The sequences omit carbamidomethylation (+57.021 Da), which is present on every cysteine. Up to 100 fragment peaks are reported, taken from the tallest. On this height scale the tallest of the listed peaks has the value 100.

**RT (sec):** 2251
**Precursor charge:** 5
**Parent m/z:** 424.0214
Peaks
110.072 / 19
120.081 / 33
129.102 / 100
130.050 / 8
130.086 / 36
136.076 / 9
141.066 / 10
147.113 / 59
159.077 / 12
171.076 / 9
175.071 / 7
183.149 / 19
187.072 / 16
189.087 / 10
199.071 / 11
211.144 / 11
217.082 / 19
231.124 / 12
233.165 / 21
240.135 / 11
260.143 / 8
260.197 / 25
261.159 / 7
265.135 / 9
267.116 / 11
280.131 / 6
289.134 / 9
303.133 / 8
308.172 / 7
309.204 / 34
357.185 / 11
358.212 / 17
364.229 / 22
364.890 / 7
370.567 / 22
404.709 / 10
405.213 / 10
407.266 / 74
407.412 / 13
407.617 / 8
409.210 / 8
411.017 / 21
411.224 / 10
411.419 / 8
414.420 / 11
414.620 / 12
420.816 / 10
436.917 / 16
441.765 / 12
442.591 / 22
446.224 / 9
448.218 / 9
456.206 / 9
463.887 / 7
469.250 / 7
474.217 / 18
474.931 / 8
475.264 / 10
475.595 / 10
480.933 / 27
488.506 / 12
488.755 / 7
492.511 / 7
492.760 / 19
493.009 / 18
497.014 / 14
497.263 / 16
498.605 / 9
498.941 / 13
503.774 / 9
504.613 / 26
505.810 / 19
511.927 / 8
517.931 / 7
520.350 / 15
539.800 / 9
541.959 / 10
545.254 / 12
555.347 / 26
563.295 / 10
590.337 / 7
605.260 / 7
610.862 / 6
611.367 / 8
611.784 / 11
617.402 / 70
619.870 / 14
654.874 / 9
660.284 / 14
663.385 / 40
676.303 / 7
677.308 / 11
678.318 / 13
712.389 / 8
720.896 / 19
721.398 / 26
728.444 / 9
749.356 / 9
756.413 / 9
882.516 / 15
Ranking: {"MKESEADSEVKHQPIFIK": "99%"}
Mods: none
Elemental formula: C93H150N24O30S
Calculated mass: 2115.0670 Da
Bonds covered: 13 of 17
Organism: Homo sapiens
Precursor neutral mass: 2115.071 Da
Order not fixed by the main ion series: M1-K2, E3-E5, H12-Q13
Labelled peaks: 147.113 y1+ +K, 260.197 y2+ +I, 407.266 y3+ +F, 520.350 y4+ +I, 617.402 y5+ +P, 309.204 y5++, 882.516 y7+ +HQ, 441.765 y7++, 505.810 y8++ +K, 555.347 y9++ +V, 370.567 y9+++, 619.870 y10++ +E, 663.385 y11++ +S, 442.591 y11+++, 720.896 y12++ +D, 480.933 y12+++, 756.413 y13++ +A, 504.613 y13+++, 260.143 b2+ +MK, 605.260 b5+ +ESE, 303.133 b5++, 676.303 b6+ +A, 129.102 y1-H2O+, 130.086 y1-NH3+, 610.862 y10-H2O++, 654.874 y11-NH3++, 712.389 y12-NH3++, 677.308 b12-H2O++, 159.077 int(AD-CO), 183.149 int(PI-CO), 187.072 int(AD), 189.087 int(ES-CO), 199.071 int(ES-H2O), 211.144 int(PI), 217.082 int(ES), 233.165 int(IF-CO), 261.159 int(IF), 358.212 int(PIF), 474.217 int(KESE), 110.072 imm. H, 120.081 imm. F, 611.367 y10-H2O++ isotope, 721.398 y12++ isotope

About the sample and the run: The sample is from Homo sapiens. The sample was digested using trypsin. Fragmented by HCD.